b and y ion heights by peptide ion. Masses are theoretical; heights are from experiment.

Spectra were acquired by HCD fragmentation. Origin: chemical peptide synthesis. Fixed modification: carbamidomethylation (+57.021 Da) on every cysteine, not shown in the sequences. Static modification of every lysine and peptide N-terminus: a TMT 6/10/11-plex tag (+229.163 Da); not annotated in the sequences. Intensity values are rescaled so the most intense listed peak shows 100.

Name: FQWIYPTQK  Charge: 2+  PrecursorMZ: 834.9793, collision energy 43
* (376.276,34) = y1
* (377.239,67) = b1
* (504.334,16) = y2
* (505.297,100) = b2
* (605.382,9) = y3
* (691.377,47) = b3
* (702.435,46) = y4
* (804.461,20) = b4
* (865.498,14) = y5
* (967.524,5) = b5
* (978.582,2) = y6

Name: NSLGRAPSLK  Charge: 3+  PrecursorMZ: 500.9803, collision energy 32
* (337.226,58) = y4++
* (344.213,10) = b1
* (372.744,6) = y5++
* (376.276,48) = y1
* (379.230,100) = b5++
* (414.748,26) = b6++
* (431.245,13) = b2
* (479.306,7) = y7++
* (489.360,25) = y2
* (506.790,10) = b8++
* (535.848,12) = y8++
* (544.329,28) = b3
* (563.333,10) = b9++
* (576.392,31) = y3
* (579.364,23) = y9++
* (601.351,13) = b4
* (744.482,38) = y5

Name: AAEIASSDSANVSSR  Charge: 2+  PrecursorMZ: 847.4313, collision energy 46
* (175.119,41) = y1
* (262.151,11) = y2
* (301.207,65) = b1
* (349.183,11) = y3
* (372.244,48) = b2
* (448.251,8) = y4
* (501.287,100) = b3
* (562.294,4) = y5
* (614.371,42) = b4
* (633.331,4) = y6
* (685.408,28) = b5
* (720.363,36) = y7
* (772.440,9) = b6
* (835.390,2) = y8
* (859.472,2) = b7
* (922.422,2) = y9
* (974.499,8) = b8
* (1009.454,3) = y10
* (1061.531,3) = b9
* (1080.492,4) = y11
* (1193.576,2) = y12
* (1393.655,1) = y14

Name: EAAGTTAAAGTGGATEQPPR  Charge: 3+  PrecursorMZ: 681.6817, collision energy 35
* (175.119,31) = y1
* (272.172,14) = y2
* (359.213,7) = b1
* (369.224,100) = y3
* (430.250,9) = b2
* (497.283,36) = y4
* (501.287,21) = b3
* (558.308,29) = b4
* (626.326,26) = y5
* (659.356,33) = b5
* (727.373,59) = y6
* (760.404,54) = b6
* (798.410,27) = y7
* (831.441,67) = b7
* (855.432,61) = y8
* (902.478,70) = b8
* (912.453,99) = y9
* (973.515,39) = b9
* (1013.501,30) = y10
* (1030.537,16) = b10
* (1070.522,77) = y11
* (1141.560,29) = y12
* (1188.606,4) = b12
* (1212.597,7) = y13

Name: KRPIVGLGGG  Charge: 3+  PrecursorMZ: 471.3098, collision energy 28
* (133.061,36) = y2
* (190.082,29) = y3
* (303.166,3) = y4
* (372.268,7) = b2++
* (477.337,3) = b4++
* (526.871,9) = b5++
* (555.382,46) = b6++
* (611.924,86) = b7++
* (640.434,100) = b8++
* (668.945,21) = b9++

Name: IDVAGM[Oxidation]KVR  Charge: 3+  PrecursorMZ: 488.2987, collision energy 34
* (175.119,33) = y1
* (274.187,4) = y2
* (316.226,9) = y3++
* (343.254,9) = b1
* (453.773,4) = y6++
* (458.281,100) = b2
* (503.307,33) = y7++
* (557.350,29) = b3
* (560.821,9) = y8++
* (595.354,15) = b7++
* (628.387,10) = b4
* (644.889,11) = b8++
* (685.408,12) = b5

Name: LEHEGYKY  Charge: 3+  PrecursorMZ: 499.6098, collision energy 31
* (182.081,7) = y1
* (305.182,67) = b3++
* (343.254,6) = b1
* (369.703,54) = b4++
* (398.214,54) = b5++
* (472.297,96) = b2
* (479.745,10) = b6++
* (513.266,4) = y6++
* (539.339,61) = y2
* (577.788,2) = y7++
* (609.356,62) = b3
* (658.374,3) = b7++
* (702.402,27) = y3
* (738.398,5) = b4
* (759.424,100) = y4
* (795.420,7) = b5
* (888.466,33) = y5
* (958.483,2) = b6

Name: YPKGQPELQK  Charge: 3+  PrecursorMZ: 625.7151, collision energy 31
* (376.276,15) = y1
* (393.234,41) = b1
* (422.260,11) = y5++
* (424.276,6) = b3++
* (452.786,7) = b4++
* (490.286,3) = b2
* (504.334,14) = y2
* (516.816,83) = b5++
* (617.418,19) = y3
* (629.863,29) = b7++
* (686.405,15) = b8++
* (693.429,3) = y8++
* (741.956,100) = y9++
* (746.461,6) = y4
* (750.435,9) = b9++
* (843.514,51) = y5
* (904.566,2) = b4
* (1028.594,7) = y7
* (1032.624,10) = b5

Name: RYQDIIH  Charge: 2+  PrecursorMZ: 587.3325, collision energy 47
* (156.077,100) = y1
* (269.161,6) = y2
* (386.271,11) = b1
* (396.714,79) = b4++
* (453.256,4) = b5++
* (549.335,6) = b2
* (677.393,6) = b3
* (792.420,58) = b4
* (905.504,4) = b5

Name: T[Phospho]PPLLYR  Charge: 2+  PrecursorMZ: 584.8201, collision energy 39
* (175.119,32) = y1
* (338.182,5) = y2
* (379.732,3) = y6++
* (411.184,39) = b1
* (451.266,4) = y3
* (508.237,1) = b2
* (564.350,3) = y4
* (661.403,29) = y5
* (718.374,4) = b4
* (758.456,100) = y6
* (831.458,3) = b5

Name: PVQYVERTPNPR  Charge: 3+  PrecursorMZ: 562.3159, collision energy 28
* (175.119,100) = y1
* (242.137,6) = y4++
* (272.172,31) = y2
* (292.661,4) = y5++
* (327.223,2) = b1
* (370.712,38) = y6++
* (386.215,4) = y3
* (426.291,48) = b2
* (435.233,4) = y7++
* (483.267,54) = y4
* (484.767,4) = y8++
* (551.316,37) = b7++
* (554.350,100) = b3
* (566.299,13) = y9++
* (584.315,44) = y5
* (601.840,15) = b8++
* (630.328,13) = y10++
* (679.862,10) = y11++
* (707.388,96) = b10++
* (717.413,63) = b4
* (740.416,6) = y6
* (755.914,35) = b11++
* (816.482,19) = b5
* (945.524,21) = b6
* (968.527,10) = y8

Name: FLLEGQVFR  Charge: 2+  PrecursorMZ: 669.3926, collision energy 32
* (175.119,83) = y1
* (322.187,12) = y2
* (377.239,79) = b1
* (421.256,6) = y3
* (490.323,54) = b2
* (549.314,5) = y4
* (603.407,50) = b3
* (606.336,84) = y5
* (732.449,77) = b4
* (735.378,33) = y6
* (789.471,21) = b5
* (848.462,58) = y7
* (917.529,98) = b6
* (961.547,100) = y8
* (1016.598,62) = b7
* (1163.666,33) = b8